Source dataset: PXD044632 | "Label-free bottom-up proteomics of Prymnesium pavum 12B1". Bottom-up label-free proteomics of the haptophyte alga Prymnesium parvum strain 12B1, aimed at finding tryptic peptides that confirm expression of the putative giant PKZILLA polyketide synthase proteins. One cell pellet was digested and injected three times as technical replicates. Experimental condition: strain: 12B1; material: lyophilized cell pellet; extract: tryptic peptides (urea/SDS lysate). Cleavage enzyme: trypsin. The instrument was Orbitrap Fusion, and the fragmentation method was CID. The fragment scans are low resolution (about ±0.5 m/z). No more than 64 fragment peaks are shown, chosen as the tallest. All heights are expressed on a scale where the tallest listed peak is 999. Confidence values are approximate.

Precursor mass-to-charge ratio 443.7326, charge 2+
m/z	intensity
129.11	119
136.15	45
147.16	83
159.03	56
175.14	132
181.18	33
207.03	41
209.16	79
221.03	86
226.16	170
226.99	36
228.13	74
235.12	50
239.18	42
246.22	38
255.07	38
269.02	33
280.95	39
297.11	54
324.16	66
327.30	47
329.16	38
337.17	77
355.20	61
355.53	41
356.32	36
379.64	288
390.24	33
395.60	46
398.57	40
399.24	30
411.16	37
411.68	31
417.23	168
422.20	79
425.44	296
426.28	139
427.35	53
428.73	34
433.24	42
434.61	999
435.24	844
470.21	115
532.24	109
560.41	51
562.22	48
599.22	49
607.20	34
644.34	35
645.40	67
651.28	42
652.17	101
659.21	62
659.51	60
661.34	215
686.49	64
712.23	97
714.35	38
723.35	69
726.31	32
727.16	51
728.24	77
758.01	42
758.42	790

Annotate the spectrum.
m/z 175.14: y1
m/z 417.23: y3
m/z 532.24: y4
m/z 661.34: y5
m/z 758.42: y6
m/z 379.64: y6++
m/z 226.16: b2
m/z 355.20: b3
m/z 470.21: b4
m/z 712.23: b6
m/z 399.24: y3-H2O
m/z 209.16: b2-NH3
m/z 337.17: b3-H2O
m/z 327.30: a3
m/z 434.61: prec-H2O++

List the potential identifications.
{"KPEDIER": "99%"}

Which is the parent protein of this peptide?
NAD-dependent epimerase/dehydratase domain-containing protein (AB1Y20_009383, A0AB34K4B8), residues 77 to 83.

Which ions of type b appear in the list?
b2, b3, b4 and b6.

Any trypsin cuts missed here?
Missed sites: 0.